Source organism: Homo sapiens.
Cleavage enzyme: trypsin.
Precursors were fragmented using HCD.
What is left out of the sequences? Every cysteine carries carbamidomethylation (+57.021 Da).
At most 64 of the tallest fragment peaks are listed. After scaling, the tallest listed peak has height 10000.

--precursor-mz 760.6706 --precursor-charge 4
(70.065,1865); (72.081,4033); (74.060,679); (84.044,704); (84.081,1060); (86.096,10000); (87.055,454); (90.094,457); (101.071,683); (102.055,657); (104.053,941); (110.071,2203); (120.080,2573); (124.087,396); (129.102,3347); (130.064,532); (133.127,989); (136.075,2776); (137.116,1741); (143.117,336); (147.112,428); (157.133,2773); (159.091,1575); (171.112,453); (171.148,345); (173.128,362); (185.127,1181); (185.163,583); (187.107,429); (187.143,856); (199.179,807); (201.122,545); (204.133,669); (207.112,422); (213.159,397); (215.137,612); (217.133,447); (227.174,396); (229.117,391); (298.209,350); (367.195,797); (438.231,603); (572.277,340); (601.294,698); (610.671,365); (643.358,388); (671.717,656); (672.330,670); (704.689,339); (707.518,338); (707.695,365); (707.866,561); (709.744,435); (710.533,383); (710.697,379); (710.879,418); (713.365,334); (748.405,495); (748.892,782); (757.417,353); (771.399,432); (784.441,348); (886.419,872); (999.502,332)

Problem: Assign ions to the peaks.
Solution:
147.112	y1+ +K
74.060	y1++
204.133	y2+ +G
367.195	y3+ +Y
438.231	y4+ +A
601.294	y5+ +Y
672.330	y6+ +A
771.399	y7+ +V
886.419	y8+ +D
999.502	y9+ +L
185.127	b2+ +AI
572.277	b5+ +SYH
784.441	b7+ +LV
643.358	b17+++
129.102	y1-H2O+
187.107	y2-NH3+
157.133	a2+
143.117	internal VA-CO
171.112	internal VA
173.128	internal IS-CO
185.163	internal LV-CO
187.143	internal LT-CO
199.179	internal LL-CO
201.122	internal IS
213.159	internal LV
215.137	internal LT
227.174	internal LL
229.117	internal LD
70.065	immonium P
72.081	immonium V
84.044	immonium Q-NH3
84.081	immonium K-NH3
86.096	immonium L/I
101.071	immonium Q
110.071	immonium H
120.080	immonium F
136.075	immonium Y

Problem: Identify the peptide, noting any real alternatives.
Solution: AISYHLVQKPFSLTKDVLLDVAYAYGK
Confidence: 99%

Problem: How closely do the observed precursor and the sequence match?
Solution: Using the theoretical m/z of 760.6693, one obtains an error of +1.7 ppm.